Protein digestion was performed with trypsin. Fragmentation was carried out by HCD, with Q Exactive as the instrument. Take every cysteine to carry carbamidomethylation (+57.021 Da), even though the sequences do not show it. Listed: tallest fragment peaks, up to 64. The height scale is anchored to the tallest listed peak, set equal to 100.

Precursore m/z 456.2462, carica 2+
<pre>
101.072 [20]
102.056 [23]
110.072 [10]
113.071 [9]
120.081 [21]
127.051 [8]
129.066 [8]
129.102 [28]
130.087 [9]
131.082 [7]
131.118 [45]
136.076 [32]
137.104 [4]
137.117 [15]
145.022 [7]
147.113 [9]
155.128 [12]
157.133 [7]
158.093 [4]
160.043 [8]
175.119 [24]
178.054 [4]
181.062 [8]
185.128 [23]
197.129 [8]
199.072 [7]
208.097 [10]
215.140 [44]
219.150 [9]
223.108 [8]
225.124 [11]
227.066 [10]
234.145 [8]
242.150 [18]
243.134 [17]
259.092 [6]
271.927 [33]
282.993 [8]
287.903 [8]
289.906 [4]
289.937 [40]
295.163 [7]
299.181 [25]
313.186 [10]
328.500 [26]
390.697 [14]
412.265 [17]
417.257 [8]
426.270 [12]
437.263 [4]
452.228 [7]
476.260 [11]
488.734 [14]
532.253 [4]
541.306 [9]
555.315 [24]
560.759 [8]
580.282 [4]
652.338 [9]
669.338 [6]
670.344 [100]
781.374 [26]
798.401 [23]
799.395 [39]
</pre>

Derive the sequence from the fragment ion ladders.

The precursor ion (m/z 456.2462, charge 2+) has a neutral mass of 910.478 Da.

The y series is read from the C-terminus and starts from water plus a proton (19.018):
y1 185.128: +166.110 = R(+10.01)
y2 313.186: +128.058 = Q
y3 426.270: +113.084 = L/I
y4 555.315: +129.045 = E
y5 670.344: +115.029 = D
y6 798.401: +128.057 = Q
What remains between the final y ion and the whole peptide (MH+)? 113.08 = L/I

Result: LQDEIQR(+10), 910.475 Da (calculated). Caveat: nothing in these steps tells L from I.

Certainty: 99%
Fragment matches: 670.344 = y5; 781.374 = y6-NH3; 555.315 = y4; 102.056 = E immonium; 185.128 = y1; 798.401 = y6; 101.072 = Q immonium; 242.150 = b2; 390.697 = y6-H2O^2; 426.270 = y3; 225.124 = b2-NH3; 313.186 = y2; 652.338 = y5-H2O